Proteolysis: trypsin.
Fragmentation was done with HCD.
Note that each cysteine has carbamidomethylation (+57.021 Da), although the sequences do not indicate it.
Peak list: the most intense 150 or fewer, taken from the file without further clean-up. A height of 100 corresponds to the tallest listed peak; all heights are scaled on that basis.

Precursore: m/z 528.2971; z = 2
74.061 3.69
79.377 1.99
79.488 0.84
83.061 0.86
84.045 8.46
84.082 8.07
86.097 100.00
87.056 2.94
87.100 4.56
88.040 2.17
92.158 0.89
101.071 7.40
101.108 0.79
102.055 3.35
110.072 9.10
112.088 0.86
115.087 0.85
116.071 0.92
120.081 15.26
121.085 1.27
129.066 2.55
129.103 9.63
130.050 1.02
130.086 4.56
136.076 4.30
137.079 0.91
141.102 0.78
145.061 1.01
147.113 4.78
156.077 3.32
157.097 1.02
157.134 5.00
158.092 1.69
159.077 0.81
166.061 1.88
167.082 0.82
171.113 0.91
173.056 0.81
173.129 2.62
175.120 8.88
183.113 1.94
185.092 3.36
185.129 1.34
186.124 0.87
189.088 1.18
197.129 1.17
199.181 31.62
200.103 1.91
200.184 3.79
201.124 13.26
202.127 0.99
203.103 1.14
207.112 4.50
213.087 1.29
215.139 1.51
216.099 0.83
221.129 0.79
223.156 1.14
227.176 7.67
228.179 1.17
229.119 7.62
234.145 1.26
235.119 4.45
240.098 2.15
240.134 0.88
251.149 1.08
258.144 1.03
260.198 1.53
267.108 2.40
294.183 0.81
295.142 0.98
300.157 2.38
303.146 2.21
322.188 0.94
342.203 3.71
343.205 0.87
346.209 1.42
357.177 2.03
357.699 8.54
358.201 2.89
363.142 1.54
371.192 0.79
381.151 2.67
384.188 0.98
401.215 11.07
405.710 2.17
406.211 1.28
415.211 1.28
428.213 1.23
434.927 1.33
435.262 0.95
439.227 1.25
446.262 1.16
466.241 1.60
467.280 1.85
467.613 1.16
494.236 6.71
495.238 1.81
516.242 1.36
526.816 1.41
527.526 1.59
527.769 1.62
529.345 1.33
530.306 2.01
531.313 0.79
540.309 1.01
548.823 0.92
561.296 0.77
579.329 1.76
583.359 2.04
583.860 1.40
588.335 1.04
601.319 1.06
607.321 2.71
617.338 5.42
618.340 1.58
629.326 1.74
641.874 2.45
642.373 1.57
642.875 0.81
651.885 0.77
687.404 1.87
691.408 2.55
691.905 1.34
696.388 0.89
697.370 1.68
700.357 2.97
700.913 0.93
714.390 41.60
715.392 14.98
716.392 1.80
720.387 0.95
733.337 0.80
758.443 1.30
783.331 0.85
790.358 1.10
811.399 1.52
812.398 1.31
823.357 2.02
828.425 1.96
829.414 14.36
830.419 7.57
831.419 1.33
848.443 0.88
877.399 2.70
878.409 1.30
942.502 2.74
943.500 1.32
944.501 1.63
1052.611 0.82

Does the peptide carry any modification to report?
None.

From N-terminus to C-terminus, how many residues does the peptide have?
It has 9 residues.

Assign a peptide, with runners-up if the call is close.
IIDPSQNLR
Certainty: very high
Alternatives: nothing close

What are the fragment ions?
Imm-L/I 86.097
y6 714.390
a2 199.181
y6 13C 715.392
y7 829.414
internal ID-CO 201.124
y1 175.120
y6²⁺ 357.699
Imm-Q-NH3 84.045
b2 227.176
internal ID 229.119
y7 13C 830.419
Imm-Q 101.071
y5 617.338
Imm-L/I 13C 87.100
a2 13C 200.184
b3 342.203
internal PS 185.092
Imm-N 87.056
y6²⁺ 13C 358.201
y8 942.502
Imm-D 88.040
y4 530.306
y6 13C2 716.392
y1-NH3 158.092
y6-NH3 697.370
y5 13C 618.340
y7 13C2 831.419
y8 13C 943.500
internal DP 213.087
y7²⁺ 415.211
b2 13C 228.179
internal PS-CO 157.097
internal ID-CO 13C 202.127
b3 13C 343.205
Imm-R-NH3 112.088
internal SQ 216.099
internal PS-H2O 167.082
y4 13C 531.313

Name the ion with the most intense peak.
The peak at m/z 86.097 is Imm-L/I: the immonium ion of leucine or isoleucine.